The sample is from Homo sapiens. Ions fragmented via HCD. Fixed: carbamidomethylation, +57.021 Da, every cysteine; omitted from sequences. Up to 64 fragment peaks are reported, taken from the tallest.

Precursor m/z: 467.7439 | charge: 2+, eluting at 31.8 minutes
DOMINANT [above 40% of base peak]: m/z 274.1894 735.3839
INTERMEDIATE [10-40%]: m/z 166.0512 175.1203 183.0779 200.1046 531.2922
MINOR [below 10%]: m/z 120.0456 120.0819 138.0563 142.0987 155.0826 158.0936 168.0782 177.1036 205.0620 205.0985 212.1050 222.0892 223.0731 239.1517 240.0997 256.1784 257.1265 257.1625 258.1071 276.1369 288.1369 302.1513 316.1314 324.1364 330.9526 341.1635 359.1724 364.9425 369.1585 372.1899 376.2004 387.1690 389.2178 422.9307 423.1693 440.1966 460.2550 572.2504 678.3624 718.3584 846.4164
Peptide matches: {"AQGFAADVR": "secure, 99%"}
Molecular formula: C40H63N13O13
Calculated monoisotopic mass: 933.4668 Da
Mass error: +6.9 ppm
Matched intensity: 81%
Bond coverage: 7 of 8
Protein's organism: Homo sapiens
Order not shown by the fragments: A1-Q2
Fragment annotation: 120.0819 (imm(F)), 158.0936 (y1-NH3), 175.1203 (y1), 177.1036 (internal-GF-CO), 183.0779 (b2-NH3), 200.1046 (b2), 205.0985 (internal-GF), 240.0997 (b3-NH3), 256.1784 (y2-H2O), 257.1265 (b3), 257.1625 (y2-NH3), 274.1894 (y2), 276.1369 (internal-GFA), 372.1899 (y3-NH3), 387.1690 (b4-NH3), 389.2178 (y3), 460.2550 (y4), 531.2922 (y5), 678.3624 (y6), 718.3584 (y7-NH3), 735.3839 (y7), 846.4164 (y8-NH3)